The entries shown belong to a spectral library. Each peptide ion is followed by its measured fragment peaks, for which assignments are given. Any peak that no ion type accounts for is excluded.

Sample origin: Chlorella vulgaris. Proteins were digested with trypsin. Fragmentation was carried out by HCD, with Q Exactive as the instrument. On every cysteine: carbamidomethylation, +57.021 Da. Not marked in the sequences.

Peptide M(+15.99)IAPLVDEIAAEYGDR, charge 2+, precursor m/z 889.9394
136.075 11 imm Y
141.102 15 int. AP-CO
169.097 12 int. AP
175.118 25 y1
183.149 21 int. PL-CO
197.128 24 b2-CH4SO
211.144 22 int. PL
233.131 70 a2
261.126 94 b2
268.165 33 b3-CH4SO
332.163 94 b3
425.240 12 int. PLVD
510.228 17 y4
554.282 10 int. PLVDE
710.305 12 y6
751.361 19 y14-NH3 2+
781.347 25 y7
894.432 14 y8
1023.468 21 y9
1138.501 40 y10
1237.565 30 y11
1447.705 100 y13
1518.739 19 y14
Probability: 90%

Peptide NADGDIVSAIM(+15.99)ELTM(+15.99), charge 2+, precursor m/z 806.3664
158.093 27 a2
159.077 9 int. SA
166.053 73 y1
169.061 6 b2-NH3
186.088 35 b2
203.103 13 y2-CH4SO
249.090 14 y2-H2O
261.127 6 int. IM(+15.99)
267.101 100 y2
272.161 6 int. SAI
277.086 28 int. M(+15.99)E
288.081 9 int. DGD
301.115 8 b3
359.118 9 int. ADGD
362.173 9 y3-H2O
380.186 10 y3
390.169 30 int. IM(+15.99)E
419.195 11 int. SAIM(+15.99)
455.149 7 b5-H2O
456.136 11 b5-NH3
461.204 6 int. AIM(+15.99)E
491.218 13 y4-H2O
558.249 7 a6
569.221 8 b6-NH3
586.246 16 b6
638.249 8 y5-H2O
656.261 8 y5
668.288 6 b7-NH3
685.314 11 b7
Probability: 99%

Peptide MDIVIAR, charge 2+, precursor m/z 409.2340
104.053 89 imm M
158.092 18 y1-NH3
175.119 91 y1
219.080 32 a2
229.132 20 y2-NH3
246.156 19 y2
247.074 71 b2
359.240 72 y3
458.308 100 y4
571.393 84 y5
686.419 98 y6
Probability: 99%